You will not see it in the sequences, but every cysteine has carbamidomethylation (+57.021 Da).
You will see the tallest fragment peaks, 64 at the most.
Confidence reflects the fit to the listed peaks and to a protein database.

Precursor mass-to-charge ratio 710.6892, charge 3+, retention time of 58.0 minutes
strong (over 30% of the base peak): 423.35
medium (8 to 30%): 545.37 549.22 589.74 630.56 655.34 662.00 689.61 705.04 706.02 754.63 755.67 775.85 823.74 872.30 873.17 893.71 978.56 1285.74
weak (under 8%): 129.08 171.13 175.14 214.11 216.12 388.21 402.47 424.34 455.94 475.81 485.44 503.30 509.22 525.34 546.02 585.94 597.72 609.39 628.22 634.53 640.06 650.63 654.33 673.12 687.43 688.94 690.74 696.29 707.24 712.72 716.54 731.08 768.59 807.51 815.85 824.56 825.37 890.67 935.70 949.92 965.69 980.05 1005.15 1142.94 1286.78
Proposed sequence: NTLRPGDAMLTDWRDAAAR
Estimated probability: 99%
Modifications: none; Molecular formula: C89H144N30O29S; Monoisotopic mass: 2129.0436 Da; Precursor error: +1.0 ppm; Cleavages seen: 8 of 18
Matched peaks:
175.14 y1
216.12 b2
388.21 y4
423.35 y7++
503.30 y5
585.94 b11++
688.94 y12++
705.04 prec-H2O+++
754.63 b7
807.51 b8-H2O
823.74 y15++
872.30 b15++
978.56 b18++
1285.74 b12
1286.78 b12 13C

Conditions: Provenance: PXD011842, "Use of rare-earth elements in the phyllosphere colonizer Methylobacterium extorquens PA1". Species: Methylorubrum extorquens PA1. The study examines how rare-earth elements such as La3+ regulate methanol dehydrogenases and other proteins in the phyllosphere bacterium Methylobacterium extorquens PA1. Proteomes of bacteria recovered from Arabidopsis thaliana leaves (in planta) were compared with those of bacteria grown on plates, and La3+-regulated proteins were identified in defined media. Conditions of this sample: strain: PA1; material: bacterial cells. The protease here was trypsin. The mass spectrometer used was Orbitrap Fusion, with HCD as the fragmentation method. Expect fragment mass errors of up to 0.5 m/z.